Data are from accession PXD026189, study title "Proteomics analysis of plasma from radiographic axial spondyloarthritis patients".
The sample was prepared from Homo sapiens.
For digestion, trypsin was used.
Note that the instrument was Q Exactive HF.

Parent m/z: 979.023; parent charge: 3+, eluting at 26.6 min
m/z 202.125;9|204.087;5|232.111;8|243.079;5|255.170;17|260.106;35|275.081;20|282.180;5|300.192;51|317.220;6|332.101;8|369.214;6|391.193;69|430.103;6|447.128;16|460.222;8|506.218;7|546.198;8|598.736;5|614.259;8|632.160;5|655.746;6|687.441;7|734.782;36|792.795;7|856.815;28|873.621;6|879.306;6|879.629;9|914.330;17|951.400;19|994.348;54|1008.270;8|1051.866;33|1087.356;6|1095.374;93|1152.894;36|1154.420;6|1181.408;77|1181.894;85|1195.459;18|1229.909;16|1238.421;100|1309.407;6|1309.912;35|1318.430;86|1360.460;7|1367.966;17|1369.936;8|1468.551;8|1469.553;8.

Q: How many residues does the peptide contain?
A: It has 25 residues.

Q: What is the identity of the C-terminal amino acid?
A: R = arginine.

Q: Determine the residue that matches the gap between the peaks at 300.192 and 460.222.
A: Gap of 160.030 observed, consistent with residue mass 160.031 for cysteine (C) with carbamidomethylation.

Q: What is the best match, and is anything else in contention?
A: SLVC[+57.0215]NGDSDC[+57.0215]DEDSADEDRC[+57.0215]EDSER 99%

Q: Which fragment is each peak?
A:
232.111 internal VC[+57.0215]-CO
260.106 internal VC[+57.0215]
275.081 internal C[+57.0215]N
282.180 b3-H2O
300.192 b3
332.101 internal C[+57.0215]NG
391.193 y3
447.128 internal C[+57.0215]NGD
460.222 b4
506.218 y4
614.259 b6-NH3
655.746 y10^2
734.782 y12^2
856.815 y14^2
914.330 y15^2
951.400 y7
994.348 y16^2
1051.866 y17^2
1095.374 y18^2
1152.894 y19^2
1181.408 y20^2
1195.459 y9
1229.909 y21-NH3^2
1238.421 y21^2
1309.407 y22-H2O^2
1309.912 y22-NH3^2
1318.430 y22^2
1367.966 y23^2
1468.551 y12
1469.553 y12 M+1

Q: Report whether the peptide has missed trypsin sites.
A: n = 1; after R19.

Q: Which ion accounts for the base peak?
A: Peak m/z 1238.421 -> y21^2: the last 21 residues (NGDSDCDEDSADEDRCEDSER), charge 2+.

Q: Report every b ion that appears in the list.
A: b3 and b4.

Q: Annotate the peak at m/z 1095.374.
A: Identity of m/z 1095.374: y18^2 - the last 18 residues (SDCDEDSADEDRCEDSER), charge 2+.